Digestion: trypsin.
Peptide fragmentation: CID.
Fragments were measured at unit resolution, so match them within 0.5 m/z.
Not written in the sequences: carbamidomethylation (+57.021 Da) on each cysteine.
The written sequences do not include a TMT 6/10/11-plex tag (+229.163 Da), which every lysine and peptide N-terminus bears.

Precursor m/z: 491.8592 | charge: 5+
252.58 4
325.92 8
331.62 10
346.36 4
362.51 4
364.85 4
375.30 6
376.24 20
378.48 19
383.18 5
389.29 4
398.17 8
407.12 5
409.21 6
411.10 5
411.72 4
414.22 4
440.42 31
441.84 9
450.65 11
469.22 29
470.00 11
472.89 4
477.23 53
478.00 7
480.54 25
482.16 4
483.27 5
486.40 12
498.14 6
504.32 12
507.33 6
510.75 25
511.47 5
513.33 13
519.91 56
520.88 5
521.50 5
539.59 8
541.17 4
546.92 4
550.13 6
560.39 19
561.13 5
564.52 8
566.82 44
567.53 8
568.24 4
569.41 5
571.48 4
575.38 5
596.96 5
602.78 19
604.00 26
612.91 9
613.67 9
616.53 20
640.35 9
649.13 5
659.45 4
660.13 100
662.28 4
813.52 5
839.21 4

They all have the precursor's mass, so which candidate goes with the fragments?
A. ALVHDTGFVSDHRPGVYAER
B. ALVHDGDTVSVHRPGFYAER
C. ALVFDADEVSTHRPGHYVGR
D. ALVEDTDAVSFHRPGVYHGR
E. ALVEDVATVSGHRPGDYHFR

Answer: B

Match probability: 0.99
Assignments: y3 = 375.30, y9(2+) = 566.82, y10(2+) = 616.53, y11(2+) = 660.13, y11(3+) = 440.42, y15(3+) = 564.52, y16(3+) = 602.78, b2 = 414.22, b3 = 513.33, b4(2+) = 325.92, b7(2+) = 469.22, b8(2+) = 519.91, b10(2+) = 612.91, b16(3+) = 640.35, b10-H2O(2+) = 604.00